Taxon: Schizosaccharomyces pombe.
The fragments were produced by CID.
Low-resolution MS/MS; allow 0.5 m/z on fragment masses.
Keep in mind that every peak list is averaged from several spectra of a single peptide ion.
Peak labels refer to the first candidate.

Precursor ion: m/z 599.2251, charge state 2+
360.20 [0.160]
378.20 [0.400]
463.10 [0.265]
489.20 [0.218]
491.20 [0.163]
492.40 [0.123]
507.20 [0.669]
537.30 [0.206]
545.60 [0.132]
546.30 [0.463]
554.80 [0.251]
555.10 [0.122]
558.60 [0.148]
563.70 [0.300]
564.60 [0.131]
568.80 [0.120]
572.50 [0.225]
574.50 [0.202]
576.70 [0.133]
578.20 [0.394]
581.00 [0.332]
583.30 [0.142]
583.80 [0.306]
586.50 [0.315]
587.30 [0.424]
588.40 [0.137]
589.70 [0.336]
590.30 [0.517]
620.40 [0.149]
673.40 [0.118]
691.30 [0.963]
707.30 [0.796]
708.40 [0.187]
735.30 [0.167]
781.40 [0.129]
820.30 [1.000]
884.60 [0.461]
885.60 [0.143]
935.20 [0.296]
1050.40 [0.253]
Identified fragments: [(360.20, "y3-H2O"), (378.20, "y3"), (463.10, "b4"), (489.20, "y4-H2O"), (507.20, "y4"), (578.20, "b5"), (590.30, "precursor-H2O²⁺"), (691.30, "b6"), (735.30, "y6"), (820.30, "b7"), (1050.40, "y9 or b9")]
Shortlist:
1) FEADDLEDDE - 99%
Modified residues: none; Calculated mass: 1196.4357 Da; Intensity explained: 42%; Backbone bonds with an ion: 4 of 9; Protein: GPN-loop GTPase 3 (fet5, O14443); Position in protein: 267-276; Order not shown by the fragments: F1-D4, D8-E10